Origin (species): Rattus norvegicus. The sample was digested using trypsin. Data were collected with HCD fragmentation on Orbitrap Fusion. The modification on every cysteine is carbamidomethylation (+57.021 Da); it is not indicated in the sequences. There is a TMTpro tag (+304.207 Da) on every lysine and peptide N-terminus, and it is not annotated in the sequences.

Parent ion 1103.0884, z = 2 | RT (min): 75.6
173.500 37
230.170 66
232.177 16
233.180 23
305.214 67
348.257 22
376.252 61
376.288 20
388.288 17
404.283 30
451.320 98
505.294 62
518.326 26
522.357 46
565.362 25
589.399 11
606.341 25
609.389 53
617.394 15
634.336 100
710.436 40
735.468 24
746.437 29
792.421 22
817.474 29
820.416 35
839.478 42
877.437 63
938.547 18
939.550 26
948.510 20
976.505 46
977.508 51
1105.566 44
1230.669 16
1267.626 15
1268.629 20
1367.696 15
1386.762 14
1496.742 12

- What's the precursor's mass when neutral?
  2204.162 Da, which is the difference m/z − 1.00728 multiplied by 2.

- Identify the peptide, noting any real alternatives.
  {"AEEWGVQYVETSAK": "99%"}

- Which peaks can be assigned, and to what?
  y1: 451.320
y2: 522.357
y3: 609.389
y4: 710.436
y5: 839.478
y6: 938.547
b1: 376.252
b2: 505.294
b3: 634.336
b4: 820.416
b5: 877.437
b6: 976.505
b8: 1267.626
a1: 348.257
a3: 606.341
a4: 792.421
a6: 948.510
cleaved tag: 305.214
b6 isotope: 977.508
b8 isotope: 1268.629

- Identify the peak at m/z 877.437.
  m/z 877.437 is identified as b5, representing the first 5 residues (AEEWG), charge 1+.

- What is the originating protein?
  Ras-related protein Ral-B (Ralb, P36860), residues 147 to 160.

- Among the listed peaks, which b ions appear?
  b1, b2, b3, b4, b5, b6 and b8.

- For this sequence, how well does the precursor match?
  The error is +0.5 ppm, given a calculated m/z of 1103.0878.